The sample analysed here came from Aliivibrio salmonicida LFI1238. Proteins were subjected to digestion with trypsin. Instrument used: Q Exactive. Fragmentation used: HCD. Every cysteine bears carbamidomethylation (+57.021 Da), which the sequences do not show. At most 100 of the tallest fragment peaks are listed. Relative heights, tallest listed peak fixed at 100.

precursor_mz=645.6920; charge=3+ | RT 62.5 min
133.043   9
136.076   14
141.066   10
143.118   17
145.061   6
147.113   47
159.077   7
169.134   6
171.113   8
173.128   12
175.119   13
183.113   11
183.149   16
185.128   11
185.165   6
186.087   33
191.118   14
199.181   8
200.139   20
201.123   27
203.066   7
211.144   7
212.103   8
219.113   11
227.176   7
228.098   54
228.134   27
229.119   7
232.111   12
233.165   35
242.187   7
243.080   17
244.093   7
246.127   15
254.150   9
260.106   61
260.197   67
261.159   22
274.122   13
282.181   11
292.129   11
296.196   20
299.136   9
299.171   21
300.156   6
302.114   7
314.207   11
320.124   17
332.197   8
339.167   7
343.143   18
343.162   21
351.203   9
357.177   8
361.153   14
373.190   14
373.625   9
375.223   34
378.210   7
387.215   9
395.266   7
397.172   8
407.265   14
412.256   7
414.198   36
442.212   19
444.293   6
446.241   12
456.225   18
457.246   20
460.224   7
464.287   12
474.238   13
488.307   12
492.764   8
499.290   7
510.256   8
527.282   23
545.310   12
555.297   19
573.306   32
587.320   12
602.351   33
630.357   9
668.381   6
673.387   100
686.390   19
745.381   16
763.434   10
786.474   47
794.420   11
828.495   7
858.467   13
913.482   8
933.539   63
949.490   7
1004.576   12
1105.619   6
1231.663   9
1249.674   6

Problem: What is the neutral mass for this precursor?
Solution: 1934.054 Da; that is (m/z − 1.00728) times 3.

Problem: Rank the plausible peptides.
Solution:
* VCLSLISGTAFLANIDIK [99%]

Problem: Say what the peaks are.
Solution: {"Imm-C(cam)": 133.043, "y1": 147.113, "a2": 232.111, "y2-H2O": 242.187, "b2": 260.106, "y2": 260.197, "int. LSL-H2O": 296.196, "int. LAN": 299.171, "int. LSL": 314.207, "int. AFL": 332.197, "int. CLS-H2O": 343.143, "int. NID": 343.162, "int. CLS": 361.153, "b3": 373.190, "y3": 375.223, "int. LANI": 412.256, "int. ANID": 414.198, "b4-H2O": 442.212, "int. FLAN": 446.241, "b4": 460.224, "int. CLSL": 474.238, "y4": 488.307, "a5": 545.310, "b5-H2O": 555.297, "b5": 573.306, "y5": 602.351, "b6-H2O": 668.381, "y6": 673.387, "b6": 686.390, "y7": 786.474, "b9-H2O": 913.482, "y8": 933.539, "y9": 1004.576, "y10": 1105.619, "y12-H2O": 1231.663, "y12": 1249.674}

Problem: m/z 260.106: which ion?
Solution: m/z 260.106 is identified as b2, representing the first 2 residues (VC), charge 1+.

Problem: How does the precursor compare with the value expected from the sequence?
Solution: Computed m/z 645.6922, giving -0.3 ppm error.

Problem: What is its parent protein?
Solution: Membrane protein, putative phage protein (VSAL_I1921, B6EGM6), residues 236 to 253.

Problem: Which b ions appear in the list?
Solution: b2, b3, b4, b5 and b6.